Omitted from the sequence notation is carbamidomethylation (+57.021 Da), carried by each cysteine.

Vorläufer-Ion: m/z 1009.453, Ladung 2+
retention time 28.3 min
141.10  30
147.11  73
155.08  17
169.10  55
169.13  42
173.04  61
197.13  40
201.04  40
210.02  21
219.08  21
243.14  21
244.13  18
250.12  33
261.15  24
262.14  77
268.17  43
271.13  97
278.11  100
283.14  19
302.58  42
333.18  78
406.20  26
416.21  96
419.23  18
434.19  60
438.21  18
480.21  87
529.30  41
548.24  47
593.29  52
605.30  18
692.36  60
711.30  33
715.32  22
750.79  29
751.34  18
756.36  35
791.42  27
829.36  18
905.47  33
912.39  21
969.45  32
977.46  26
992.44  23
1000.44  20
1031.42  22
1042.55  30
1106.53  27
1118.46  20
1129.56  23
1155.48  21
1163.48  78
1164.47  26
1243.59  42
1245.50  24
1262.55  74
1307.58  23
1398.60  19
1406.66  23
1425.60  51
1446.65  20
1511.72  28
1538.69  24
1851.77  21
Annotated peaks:
m/z 147.11: y1 +K
m/z 262.14: y2 +D
m/z 333.18: y3 +A
m/z 480.21: y4 +M[Oxidation]
m/z 593.29: y5 +I
m/z 756.36: y6 +Y
m/z 1106.53: y9 +HNV
m/z 1307.58: y11 +NS
m/z 271.13: b2 +[Formyl]-LE
m/z 434.19: b3 +Y
m/z 548.24: b4 +N
m/z 711.30: b5 +Y
m/z 912.39: b7 +NS
m/z 1163.48: b9 +HN
m/z 1262.55: b10 +V
m/z 1425.60: b11 +Y
m/z 1538.69: b12 +I
m/z 244.13: y2-18
m/z 416.21: y4-64
m/z 529.30: y5-64
m/z 692.36: y6-64
m/z 905.47: y8-64
m/z 1129.56: y10-64
m/z 1031.42: b8-18
m/z 1245.50: b10-17
m/z 243.14: a2
m/z 406.20: a3
m/z 977.46: parent-64^2
m/z 1000.44: parent-18^2
m/z 219.08: internal M[Oxidation]A
m/z 250.12: internal YN-28
m/z 278.11: internal YN
m/z 438.21: internal SHNV
Suggested sequence: [Formyl]-LEYNYNSHNVYIM[Oxidation]ADK
Confidence: good, 90%
Mods: formylation on the N-terminus and oxidation on M13 | Calculated monoisotopic mass: 2016.8887 Da | Intensity explained: 63% | Backbone bonds with an ion: 12 of 15 | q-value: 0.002 | Protein's organism: Aequorea victoria | Observed mass: 2016.891 Da | Order taken from the database: L1-E2, N6-S7, H8-N9

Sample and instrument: Derived from Plasmodium falciparum 3D7. Experimental condition: material: parasite lysate (asexual erythrocytic stages); genotype: GFP-expressing control; treatment: GFP-Trap immunoprecipitation; time: asynchronous culture; medium: RPMI 1640-albumax with human erythrocytes; extract: GFP-Trap eluate, in-gel tryptic digest. Digestion enzyme: trypsin. The peptide ions were fragmented by HCD; the mass spectrometer was Q Exactive HF.